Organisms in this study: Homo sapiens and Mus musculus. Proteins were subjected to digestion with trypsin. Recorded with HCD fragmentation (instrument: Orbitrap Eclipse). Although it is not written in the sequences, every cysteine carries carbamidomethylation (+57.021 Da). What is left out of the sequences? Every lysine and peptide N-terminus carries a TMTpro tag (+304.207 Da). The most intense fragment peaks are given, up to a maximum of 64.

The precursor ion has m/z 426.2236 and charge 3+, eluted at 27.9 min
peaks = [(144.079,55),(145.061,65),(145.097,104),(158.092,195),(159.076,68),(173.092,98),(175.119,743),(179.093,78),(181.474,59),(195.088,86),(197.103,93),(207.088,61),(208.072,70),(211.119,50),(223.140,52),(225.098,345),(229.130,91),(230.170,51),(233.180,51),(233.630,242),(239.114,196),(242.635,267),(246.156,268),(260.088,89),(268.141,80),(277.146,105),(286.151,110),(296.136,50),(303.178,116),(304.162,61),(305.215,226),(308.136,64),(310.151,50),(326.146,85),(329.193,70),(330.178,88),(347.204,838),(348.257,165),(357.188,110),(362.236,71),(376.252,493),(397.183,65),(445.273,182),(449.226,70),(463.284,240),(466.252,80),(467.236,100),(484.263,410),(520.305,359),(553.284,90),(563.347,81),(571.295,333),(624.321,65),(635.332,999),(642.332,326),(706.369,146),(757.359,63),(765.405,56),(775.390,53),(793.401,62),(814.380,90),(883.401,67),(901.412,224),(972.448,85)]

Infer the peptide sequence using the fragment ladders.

The precursor has m/z 426.2236 and charge 3+, which gives a neutral mass of 1275.649 Da.

Starting from water plus a proton (19.018), the y series reads from the C-terminus:
y1 175.119: +156.101 = R
y2 246.156: +71.037 = A
y3 347.204: +101.048 = T
y4 484.263: +137.059 = H
y5 571.295: +87.032 = S
y6 642.332: +71.037 = A
y7 757.359: +115.027 = D
y8 814.380: +57.021 = G
y9 901.412: +87.032 = S
From the end of the y ladder to the whole peptide (MH+): 375.24 = A with the terminal +304.21

b series, read from the N-terminus, beginning at a proton (1.007):
b1 376.252: +375.245 = A with the terminal +304.21
b2 463.284: +87.032 = S
b3 520.305: +57.021 = G
b4 635.332: +115.027 = D
b5 706.369: +71.037 = A
b6 793.401: +87.032 = S

Match: ASGDASHTAR, calculated mass 1275.649 Da.

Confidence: firm, 99%
Marked peaks: internal-SG = 145.061, internal-TA-CO = 145.097, y1-NH3 = 158.092, internal-AS = 159.076, internal-TA = 173.092, y1 = 175.119, internal-SH-CO = 197.103, internal-SH-H2O = 207.088, internal-HT-CO = 211.119, internal-SH = 225.098, y2-NH3 = 229.130, y4-H2O++ = 233.630, internal-HT = 239.114, y4++ = 242.635, y2 = 246.156, internal-SGD = 260.088, y5-H2O++ = 277.146, y5++ = 286.151, internal-ASH = 296.136, tag ion = 305.215, internal-SHT-H2O = 308.136, internal-HTA = 310.151, internal-SHT = 326.146, y3-H2O = 329.193, y3-NH3 = 330.178, y3 = 347.204, a1 = 348.257, b1 = 376.252, internal-ASHT = 397.183, b2-H2O = 445.273, b2 = 463.284, y4-H2O = 466.252, y4-NH3 = 467.236, y4 = 484.263, b3 = 520.305, y5-H2O = 553.284, y5 = 571.295, y6-H2O = 624.321, b4 = 635.332, y6 = 642.332, b5 = 706.369, y7 = 757.359, a6 = 765.405, b6-H2O = 775.390, b6 = 793.401, y8 = 814.380, y9-H2O = 883.401, y9 = 901.412